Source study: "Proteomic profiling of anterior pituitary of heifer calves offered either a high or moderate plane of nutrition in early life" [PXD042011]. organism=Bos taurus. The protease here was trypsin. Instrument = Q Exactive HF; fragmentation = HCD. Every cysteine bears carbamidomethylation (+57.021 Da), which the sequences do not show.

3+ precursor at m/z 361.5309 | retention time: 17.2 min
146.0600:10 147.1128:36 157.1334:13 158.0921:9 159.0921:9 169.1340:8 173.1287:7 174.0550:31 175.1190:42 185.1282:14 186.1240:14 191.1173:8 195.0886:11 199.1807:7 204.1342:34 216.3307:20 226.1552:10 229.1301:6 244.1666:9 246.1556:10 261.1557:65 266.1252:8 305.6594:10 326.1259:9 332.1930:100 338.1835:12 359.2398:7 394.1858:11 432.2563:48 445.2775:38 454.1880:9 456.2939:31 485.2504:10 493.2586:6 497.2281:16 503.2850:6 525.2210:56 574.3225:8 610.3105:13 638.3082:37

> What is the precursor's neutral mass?
A neutral mass of 1081.571 Da follows from (m/z − 1.00728) × 3.

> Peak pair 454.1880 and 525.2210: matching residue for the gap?
Gap of 71.0330 observed, consistent with residue mass 71.0371 for alanine (A).

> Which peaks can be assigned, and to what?
y_1 +K 147.1128
y_2 +G 204.1342
y_3 +G 261.1557
y_4 +A 332.1930
y_5 +I 445.2775
b_3 +MGH 326.1259
b_5 +AG 454.1880
b_6 +A 525.2210
b_7 +I 638.3082
y_2-H2O 186.1240
a_6 497.2281
a_7 610.3105
AI-CO internal 157.1334
AI internal 185.1282
GH internal 195.0886
GHA internal 266.1252

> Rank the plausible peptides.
{"MGHAGAIIAGGK": "confident"}

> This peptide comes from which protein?
Succinate--CoA ligase [ADP/GDP-forming] subunit alpha, mitochondrial (SUCLG1, Q58DR8), residues 297 to 308.

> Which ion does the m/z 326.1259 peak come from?
The ion at m/z 326.1259 is b_3, corresponding to the first 3 residues (MGH), charge 1+.